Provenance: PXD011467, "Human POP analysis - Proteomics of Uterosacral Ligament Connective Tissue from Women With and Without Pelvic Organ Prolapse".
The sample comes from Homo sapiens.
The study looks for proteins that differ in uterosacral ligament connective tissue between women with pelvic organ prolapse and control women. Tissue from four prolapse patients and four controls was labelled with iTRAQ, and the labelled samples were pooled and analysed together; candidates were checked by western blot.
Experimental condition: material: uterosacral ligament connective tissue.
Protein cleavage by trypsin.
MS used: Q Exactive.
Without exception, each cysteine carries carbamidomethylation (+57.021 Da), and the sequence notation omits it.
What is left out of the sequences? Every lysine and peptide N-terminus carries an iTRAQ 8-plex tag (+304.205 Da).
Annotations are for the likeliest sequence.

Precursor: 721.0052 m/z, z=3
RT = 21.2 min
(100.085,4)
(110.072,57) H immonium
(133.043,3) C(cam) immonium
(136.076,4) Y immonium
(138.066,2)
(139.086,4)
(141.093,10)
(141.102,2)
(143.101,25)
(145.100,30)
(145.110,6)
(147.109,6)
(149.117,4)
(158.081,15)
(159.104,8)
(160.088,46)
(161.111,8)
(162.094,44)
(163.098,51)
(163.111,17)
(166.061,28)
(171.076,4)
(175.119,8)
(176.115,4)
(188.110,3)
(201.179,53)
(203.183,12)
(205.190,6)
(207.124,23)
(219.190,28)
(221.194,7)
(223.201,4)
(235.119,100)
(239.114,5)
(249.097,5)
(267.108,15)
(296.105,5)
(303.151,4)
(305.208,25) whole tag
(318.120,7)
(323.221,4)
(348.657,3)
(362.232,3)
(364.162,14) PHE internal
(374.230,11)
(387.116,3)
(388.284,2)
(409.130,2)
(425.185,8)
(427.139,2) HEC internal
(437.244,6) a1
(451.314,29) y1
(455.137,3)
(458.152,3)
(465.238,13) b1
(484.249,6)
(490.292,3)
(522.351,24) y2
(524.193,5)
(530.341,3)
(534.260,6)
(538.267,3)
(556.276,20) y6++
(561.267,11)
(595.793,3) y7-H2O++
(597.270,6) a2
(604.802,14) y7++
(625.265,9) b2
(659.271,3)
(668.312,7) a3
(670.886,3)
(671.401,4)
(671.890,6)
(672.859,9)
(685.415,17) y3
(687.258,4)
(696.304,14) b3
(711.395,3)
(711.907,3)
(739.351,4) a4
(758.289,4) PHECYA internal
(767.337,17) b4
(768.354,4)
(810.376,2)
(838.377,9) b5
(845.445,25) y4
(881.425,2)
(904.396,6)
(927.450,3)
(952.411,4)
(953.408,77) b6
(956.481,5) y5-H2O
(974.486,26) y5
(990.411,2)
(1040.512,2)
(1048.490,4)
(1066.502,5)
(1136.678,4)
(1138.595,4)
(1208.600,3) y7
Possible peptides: {"CCAAADPHECYAK": "99%"}
PTMs: only the fixed ones; Molecular formula: C76[13C]14H141N25[15N]2O28S3; Error: -3.4 ppm; Bond coverage: 12 of 12; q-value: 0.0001; Protein: Albumin (ALB, P02768); Location: 384-396; Protein's organism: Homo sapiens; Measured neutral mass: 2159.994 Da; Order not shown by the fragments: none